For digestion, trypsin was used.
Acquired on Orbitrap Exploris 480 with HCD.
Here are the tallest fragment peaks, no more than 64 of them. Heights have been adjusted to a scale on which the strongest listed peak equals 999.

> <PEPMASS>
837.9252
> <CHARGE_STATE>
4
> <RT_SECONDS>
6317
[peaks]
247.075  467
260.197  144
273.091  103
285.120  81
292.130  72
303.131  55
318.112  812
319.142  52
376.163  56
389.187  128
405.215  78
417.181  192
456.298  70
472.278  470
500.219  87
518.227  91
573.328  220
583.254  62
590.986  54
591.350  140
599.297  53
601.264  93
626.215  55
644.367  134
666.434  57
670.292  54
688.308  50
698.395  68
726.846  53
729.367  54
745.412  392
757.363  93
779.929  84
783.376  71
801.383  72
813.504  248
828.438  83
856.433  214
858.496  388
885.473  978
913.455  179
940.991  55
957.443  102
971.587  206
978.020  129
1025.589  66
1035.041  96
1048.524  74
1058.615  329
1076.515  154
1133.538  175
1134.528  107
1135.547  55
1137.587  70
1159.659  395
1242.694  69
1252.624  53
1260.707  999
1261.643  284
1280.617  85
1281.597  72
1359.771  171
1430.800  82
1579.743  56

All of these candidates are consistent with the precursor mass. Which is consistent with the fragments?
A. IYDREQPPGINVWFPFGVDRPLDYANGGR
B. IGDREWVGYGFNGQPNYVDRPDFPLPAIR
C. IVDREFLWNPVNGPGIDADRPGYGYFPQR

B
Matches among the b and y ions: 0 for A, 17 for B and 0 for C.

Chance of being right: 90%
Fragment assignments: y15++ at 885.47, y7 at 813.50, b7 at 856.43, b8 at 913.46, b10 at 1133.54, b9 at 1076.52, y10++ at 591.35, y17++ at 978.02, y18++ at 1035.04, b6 at 757.36, b11 at 1280.62, y13++ at 779.93, y14-NH3++ at 828.44, a9 at 1048.52, y4 at 456.30, y12++ at 698.40, y9 at 1025.59, y6 at 666.43, internal GFNG at 376.16, b14 at 1579.74, y16-NH3++ at 940.99, a6 at 729.37, a11 at 1252.62, internal GFN at 319.14